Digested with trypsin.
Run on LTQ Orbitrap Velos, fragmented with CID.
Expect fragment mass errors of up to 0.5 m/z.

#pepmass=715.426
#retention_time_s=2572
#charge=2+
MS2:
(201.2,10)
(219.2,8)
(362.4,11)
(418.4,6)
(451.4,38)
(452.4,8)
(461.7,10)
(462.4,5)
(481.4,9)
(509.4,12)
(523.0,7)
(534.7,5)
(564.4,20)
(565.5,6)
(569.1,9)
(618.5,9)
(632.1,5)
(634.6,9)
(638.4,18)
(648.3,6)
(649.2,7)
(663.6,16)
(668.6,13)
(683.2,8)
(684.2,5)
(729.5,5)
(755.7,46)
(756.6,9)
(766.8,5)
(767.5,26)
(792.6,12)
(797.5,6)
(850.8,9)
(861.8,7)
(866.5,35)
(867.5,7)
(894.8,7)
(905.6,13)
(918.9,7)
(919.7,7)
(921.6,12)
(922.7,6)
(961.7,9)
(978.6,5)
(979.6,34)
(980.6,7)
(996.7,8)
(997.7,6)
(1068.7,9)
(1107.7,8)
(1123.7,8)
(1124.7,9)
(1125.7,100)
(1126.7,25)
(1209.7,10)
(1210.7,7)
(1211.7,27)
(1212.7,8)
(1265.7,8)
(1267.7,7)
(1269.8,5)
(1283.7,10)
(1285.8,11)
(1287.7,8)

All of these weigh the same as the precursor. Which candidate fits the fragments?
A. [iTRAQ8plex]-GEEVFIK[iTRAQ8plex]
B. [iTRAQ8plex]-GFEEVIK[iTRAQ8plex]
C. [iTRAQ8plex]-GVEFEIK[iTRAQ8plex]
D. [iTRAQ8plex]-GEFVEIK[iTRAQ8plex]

(B)
In terms of matched b and y ions, the counts are 7 for A, 14 for B, 8 for C and 9 for D.

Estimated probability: 0.99
Matched peaks:
| m/z | ion |
|---|---|
| 362.4 | b1 |
| 451.4 | y1 |
| 452.4 | y1 isotope |
| 481.4 | a2 |
| 509.4 | b2 |
| 564.4 | y2 |
| 565.5 | y2 isotope |
| 638.4 | b3 |
| 663.6 | y3 |
| 767.5 | b4 |
| 792.6 | y4 |
| 866.5 | b5 |
| 867.5 | b5 isotope |
| 921.6 | y5 |
| 922.7 | y5 isotope |
| 961.7 | b6-H2O |
| 979.6 | b6 |
| 980.6 | b6 isotope |
| 1068.7 | y6 |